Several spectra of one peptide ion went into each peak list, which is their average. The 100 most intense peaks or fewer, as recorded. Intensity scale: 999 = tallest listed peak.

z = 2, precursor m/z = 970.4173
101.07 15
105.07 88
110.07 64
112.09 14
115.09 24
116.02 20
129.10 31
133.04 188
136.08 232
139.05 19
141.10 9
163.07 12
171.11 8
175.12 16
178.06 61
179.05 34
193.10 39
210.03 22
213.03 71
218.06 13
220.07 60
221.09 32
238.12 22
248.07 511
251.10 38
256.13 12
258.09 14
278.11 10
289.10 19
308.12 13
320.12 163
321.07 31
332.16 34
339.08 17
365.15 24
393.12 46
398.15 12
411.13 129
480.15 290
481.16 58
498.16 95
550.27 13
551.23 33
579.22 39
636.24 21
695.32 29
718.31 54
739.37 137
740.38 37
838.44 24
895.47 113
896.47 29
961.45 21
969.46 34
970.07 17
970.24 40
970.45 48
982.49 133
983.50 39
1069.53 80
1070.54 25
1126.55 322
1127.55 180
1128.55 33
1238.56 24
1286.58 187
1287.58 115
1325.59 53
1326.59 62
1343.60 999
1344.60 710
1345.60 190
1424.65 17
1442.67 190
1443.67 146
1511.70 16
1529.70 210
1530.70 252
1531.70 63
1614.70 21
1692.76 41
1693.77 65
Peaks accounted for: y2 +GS = 163.07 | y7 = 739.37 | y8 +V = 838.44 | y9 +G = 895.47 | y10 +S = 982.49 | y11 +S = 1069.53 | y12 +G = 1126.55 | y13 +C[Carbamidomethyl] = 1286.58 | y14 +G = 1343.60 | y15 +V = 1442.67 | y16 +S = 1529.70 | y17 +Y = 1692.76 | b2 +SC[Carbamidomethyl] = 248.07 | b3 +Y = 411.13 | b4 +S = 498.16 | b16 = 1614.70 | y3-H2O = 308.12 | y4-H2O = 365.15 | y14-H2O = 1325.59 | y15-H2O = 1424.65 | y16-H2O = 1511.70 | b3-H2O = 393.12 | b4-H2O = 480.15 | b5-H2O = 579.22 | b6-H2O = 636.24 | a2 = 220.07 | internal LG = 171.11 | internal GY-CO = 193.10 | internal GC[Carbamidomethyl] = 218.06 | internal GY = 221.09 | internal YS = 251.10 | internal GYG = 278.11 | R-NH3 immonium = 112.09 | C(cam) immonium = 133.04 | Y immonium = 136.08 | b4-H2O M+1 = 481.16 | y7 M+1 = 740.38 | y9 M+1 = 896.47 | y10 M+1 = 983.50 | y11 M+1 = 1070.54 | y12 M+1 = 1127.55 | y12 M+2 = 1128.55 | y13 M+1 = 1287.58 | y14-H2O M+1 = 1326.59 | y14 M+1 = 1344.60 | y14 M+2 = 1345.60 | y15 M+1 = 1443.67 | y16 M+1 = 1530.70 | y16 M+2 = 1531.70 | y17 M+1 = 1693.77
ID: SC[Carbamidomethyl]YSVGC[Carbamidomethyl]GSSGVRSLGYGS
Est. probability: 0.99
Chemical formula: C78H122N24O30S2 | Matched intensity: 85% | Bond coverage: 13 of 18 | Protein match: Keratin-associated protein 13-2 (KRTAP13-2, Q52LG2) | Position in protein: 116-134 | Organism: Homo sapiens

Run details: The biological source of the sample is Homo sapiens. Fragmentation = HCD.